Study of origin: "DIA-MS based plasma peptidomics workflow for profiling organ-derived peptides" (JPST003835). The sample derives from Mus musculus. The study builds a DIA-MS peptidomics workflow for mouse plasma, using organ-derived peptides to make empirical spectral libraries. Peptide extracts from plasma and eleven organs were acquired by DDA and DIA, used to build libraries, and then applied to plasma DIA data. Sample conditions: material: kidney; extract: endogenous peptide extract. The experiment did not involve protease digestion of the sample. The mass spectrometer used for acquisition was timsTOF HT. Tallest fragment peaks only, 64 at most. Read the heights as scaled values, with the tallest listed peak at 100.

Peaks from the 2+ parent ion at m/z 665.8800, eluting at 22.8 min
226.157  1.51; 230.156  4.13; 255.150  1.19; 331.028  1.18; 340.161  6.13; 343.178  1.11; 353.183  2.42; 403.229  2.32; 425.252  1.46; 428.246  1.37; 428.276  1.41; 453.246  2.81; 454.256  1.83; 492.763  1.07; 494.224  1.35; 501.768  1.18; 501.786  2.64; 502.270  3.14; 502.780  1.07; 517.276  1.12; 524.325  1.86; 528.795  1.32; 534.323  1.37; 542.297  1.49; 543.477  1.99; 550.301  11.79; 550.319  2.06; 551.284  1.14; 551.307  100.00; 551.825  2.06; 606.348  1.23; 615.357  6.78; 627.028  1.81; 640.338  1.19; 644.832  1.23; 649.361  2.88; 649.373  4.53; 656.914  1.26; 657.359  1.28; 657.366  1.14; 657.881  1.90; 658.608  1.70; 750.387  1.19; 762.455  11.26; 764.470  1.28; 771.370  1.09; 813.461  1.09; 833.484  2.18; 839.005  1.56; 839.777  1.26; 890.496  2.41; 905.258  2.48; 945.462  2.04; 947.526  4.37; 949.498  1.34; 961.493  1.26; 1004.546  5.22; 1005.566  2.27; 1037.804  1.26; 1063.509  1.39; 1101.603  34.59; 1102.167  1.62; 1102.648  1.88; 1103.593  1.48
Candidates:
* TKPGGGALVFREV: 99%
Mods: none; Formula: C60H99N17O17; Theoretical neutral mass: 1329.7405 Da; Protein: N-acetylgalactosamine kinase (Galk2, Q68FH4); Protein's organism: Mus musculus; Neutral mass: 1329.745 Da; Order not shown by the fragments: R11-V13
Labelled peaks:
- 226.157: int. KP
- 340.161: int. PGGGA
- 403.229: y3+
- 453.246: int. PGGGAL
- 502.780: y10++
- 542.297: y11-H2O++
- 550.301: y4+
- 551.284: b7-H2O+
- 551.307: y11++
- 606.348: y12-H2O++
- 615.357: y12++
- 649.361: y5+
- 657.366: prec-NH3++
- 762.455: y6+
- 833.484: y7+
- 890.496: y8+
- 947.526: y9+
- 1004.546: y10+
- 1101.603: y11+